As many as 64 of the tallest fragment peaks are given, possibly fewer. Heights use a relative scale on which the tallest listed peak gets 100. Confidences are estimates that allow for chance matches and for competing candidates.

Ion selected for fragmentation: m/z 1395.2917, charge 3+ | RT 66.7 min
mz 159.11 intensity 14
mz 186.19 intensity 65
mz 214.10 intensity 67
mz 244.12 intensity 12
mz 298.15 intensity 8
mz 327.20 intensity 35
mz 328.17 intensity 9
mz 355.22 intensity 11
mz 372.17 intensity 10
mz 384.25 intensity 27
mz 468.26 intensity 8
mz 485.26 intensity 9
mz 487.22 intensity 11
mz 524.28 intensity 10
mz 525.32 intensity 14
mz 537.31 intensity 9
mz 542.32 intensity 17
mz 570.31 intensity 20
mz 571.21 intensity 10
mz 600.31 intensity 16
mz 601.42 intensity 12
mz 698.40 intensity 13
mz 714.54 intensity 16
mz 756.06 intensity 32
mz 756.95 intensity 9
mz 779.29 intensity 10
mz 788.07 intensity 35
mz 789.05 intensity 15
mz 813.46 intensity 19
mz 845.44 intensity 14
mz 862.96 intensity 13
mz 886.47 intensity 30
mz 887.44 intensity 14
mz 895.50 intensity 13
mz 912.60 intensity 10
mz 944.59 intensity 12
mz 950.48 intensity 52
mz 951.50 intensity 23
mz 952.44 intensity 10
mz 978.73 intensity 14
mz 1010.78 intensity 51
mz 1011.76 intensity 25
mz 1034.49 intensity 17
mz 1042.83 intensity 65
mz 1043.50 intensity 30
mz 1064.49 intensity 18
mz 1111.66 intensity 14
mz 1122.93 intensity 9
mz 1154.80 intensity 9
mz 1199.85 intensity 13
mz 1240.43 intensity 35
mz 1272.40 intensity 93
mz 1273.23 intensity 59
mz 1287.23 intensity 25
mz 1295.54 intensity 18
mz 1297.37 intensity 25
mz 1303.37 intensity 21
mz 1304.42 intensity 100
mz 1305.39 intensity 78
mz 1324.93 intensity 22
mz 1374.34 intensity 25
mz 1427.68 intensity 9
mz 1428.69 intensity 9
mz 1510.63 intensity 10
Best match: NVLGWQDANSTEFDPTTSHPVVVDM[Oxidation]PEHNPGQMGGTM[Oxidation]R, probability 65%; or NVLGWQDANSTEFDPTTSHPVVVDM[Oxidation]PEHNPGQM[Oxidation]GGTMR, probability 25%
Protein: CTP synthase 1 (CTPS1, P17812)
Residues: 412-449
Observed mass: 4182.853 Da
Fragment matches under the best match:
mz 159.11 intensity 14 "imm(W)"
mz 186.19 intensity 65 "a2"
mz 214.10 intensity 67 "b2"
mz 244.12 intensity 12 "?"
mz 298.15 intensity 8 "?"
mz 327.20 intensity 35 "b3"
mz 328.17 intensity 9 "?"
mz 355.22 intensity 11 "?"
mz 372.17 intensity 10 "?"
mz 384.25 intensity 27 "b4"
mz 468.26 intensity 8 "?"
mz 485.26 intensity 9 "?"
mz 487.22 intensity 11 "?"
mz 524.28 intensity 10 "?"
mz 525.32 intensity 14 "?"
mz 537.31 intensity 9 "y5"
mz 542.32 intensity 17 "a5"
mz 570.31 intensity 20 "b5"
mz 571.21 intensity 10 "b5 iso1"
mz 600.31 intensity 16 "?"
mz 601.42 intensity 12 "?"
mz 698.40 intensity 13 "b6"
mz 714.54 intensity 16 "y13²⁺"
mz 756.06 intensity 32 "?"
mz 756.95 intensity 9 "?"
mz 779.29 intensity 10 "y7-NH3"
mz 788.07 intensity 35 "y14²⁺"
mz 789.05 intensity 15 "?"
mz 813.46 intensity 19 "b7"
mz 845.44 intensity 14 "y15²⁺"
mz 862.96 intensity 13 "?"
mz 886.47 intensity 30 "?"
mz 887.44 intensity 14 "?"
mz 895.50 intensity 13 "?"
mz 912.60 intensity 10 "?"
mz 944.59 intensity 12 "y17²⁺"
mz 950.48 intensity 52 "y9"
mz 951.50 intensity 23 "y9 iso1"
mz 952.44 intensity 10 "?"
mz 978.73 intensity 14 "?"
mz 1010.78 intensity 51 "?"
mz 1011.76 intensity 25 "?"
mz 1034.49 intensity 17 "?"
mz 1042.83 intensity 65 "y19²⁺"
mz 1043.50 intensity 30 "?"
mz 1064.49 intensity 18 "y10"
mz 1111.66 intensity 14 "?"
mz 1122.93 intensity 9 "?"
mz 1154.80 intensity 9 "y21²⁺"
mz 1199.85 intensity 13 "?"
mz 1240.43 intensity 35 "?"
mz 1272.40 intensity 93 "?"
mz 1273.23 intensity 59 "?"
mz 1287.23 intensity 25 "?"
mz 1295.54 intensity 18 "?"
mz 1297.37 intensity 25 "?"
mz 1303.37 intensity 21 "?"
mz 1304.42 intensity 100 "y24²⁺"
mz 1305.39 intensity 78 "?"
mz 1324.93 intensity 22 "?"
mz 1374.34 intensity 25 "?"
mz 1427.68 intensity 9 "y13 or b26²⁺"
mz 1428.69 intensity 9 "?"
mz 1510.63 intensity 10 "?"

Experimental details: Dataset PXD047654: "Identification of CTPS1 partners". The sample was obtained from Homo sapiens. The sample: strain: HEK293T; material: cells; extract: GFP-Trap immunoprecipitate, on-bead tryptic digest. Proteins were proteolysed with trypsin. MS2 spectra: HCD, acquired on Orbitrap Fusion. Fragment m/z values are accurate only to about 0.5.